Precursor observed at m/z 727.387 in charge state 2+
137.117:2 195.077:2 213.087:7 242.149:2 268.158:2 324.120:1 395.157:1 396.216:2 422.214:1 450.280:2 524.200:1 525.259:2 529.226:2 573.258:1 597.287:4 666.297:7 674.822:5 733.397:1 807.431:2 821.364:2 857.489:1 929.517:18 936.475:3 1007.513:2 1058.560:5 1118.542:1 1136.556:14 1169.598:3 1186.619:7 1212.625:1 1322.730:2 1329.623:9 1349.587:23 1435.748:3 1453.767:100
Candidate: MK[Label:13C(6)15N(2)]QEPVK[Label:13C(6)15N(2)]PEEGR[Label:13C(6)15N(4)], probability 0.99
Formula: C42[13C]18H102N10[15N]8O20S
Explained intensity: 62%
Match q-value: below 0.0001
Protein match: Transforming protein RhoA (RHOA, P61586)
Protein positions: 134-145
Observed mass: 1452.759 Da
Residues whose order the peaks leave open: P5-V6, P8-E10, G11-R12
Peak labels: 242.149 = y(2), 268.158 = b(2), 396.216 = b(3), 525.259 = b(4), 597.287 = y(5), 733.397 = y(6), 857.489 = b(7), 929.517 = y(8), 1058.560 = y(9), 1169.598 = y(10)-NH3, 1186.619 = y(10), 1212.625 = b(10), 1322.730 = y(11), 1453.767 = parent

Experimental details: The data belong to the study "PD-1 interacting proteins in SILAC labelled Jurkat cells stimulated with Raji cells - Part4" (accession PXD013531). Sample organism: Homo sapiens. The study identifies proteins that interact with PD-1 in Jurkat T cells expressing Twin-Strep-tagged PD-1 after contact with SILAC heavy-labelled Raji B cells, expressing or lacking PD-L1, that present the superantigen SEE. Cells were analysed before stimulation and after 2 min of stimulation, in three independent replicates. Sample details: strain: Jurkat T cells with heavy-labelled Raji B cells; material: PD-1-OST affinity-purified complexes from cell lysate; extract: Strep-Tactin affinity purification. The enzyme used for digestion was trypsin. Run on Orbitrap Fusion Lumos. Note that fragments of known charge are reported as if singly charged.